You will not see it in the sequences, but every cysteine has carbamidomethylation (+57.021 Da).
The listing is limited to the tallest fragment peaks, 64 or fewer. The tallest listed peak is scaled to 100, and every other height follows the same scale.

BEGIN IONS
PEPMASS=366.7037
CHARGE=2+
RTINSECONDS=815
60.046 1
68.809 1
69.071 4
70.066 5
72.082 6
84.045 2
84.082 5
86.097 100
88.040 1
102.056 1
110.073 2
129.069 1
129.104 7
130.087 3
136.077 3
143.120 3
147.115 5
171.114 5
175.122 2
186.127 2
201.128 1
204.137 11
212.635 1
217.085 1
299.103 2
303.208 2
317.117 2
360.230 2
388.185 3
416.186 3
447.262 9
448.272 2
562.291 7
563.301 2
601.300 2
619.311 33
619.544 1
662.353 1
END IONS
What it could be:
1. IGDSGVGK - 0.50
2. LGDSGVGK - 0.50
The I/L forms fit the peaks equally well.
Neutral mass: 731.393 Da
Ion assignments (best match):
- y1, 147.115
- y2, 204.137
- y3, 303.208
- y4, 360.230
- y5, 447.262
- y6, 562.291
- y7, 619.311
- b2, 171.114
- y1-18, 129.104
- y1-17, 130.087
- y2-18, 186.127
- y7-18, 601.300
- a2, 143.120
- imm(S), 60.046
- imm(V), 72.082
- imm(K-17), 84.082
- imm(L/I), 86.097
- imm(D), 88.040

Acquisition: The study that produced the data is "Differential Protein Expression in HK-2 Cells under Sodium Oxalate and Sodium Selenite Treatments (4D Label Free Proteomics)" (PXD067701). The sample was prepared from Homo sapiens. The sample: strain: HK-2; material: cells. The proteins had been digested by trypsin. Measured on Q Exactive (HCD).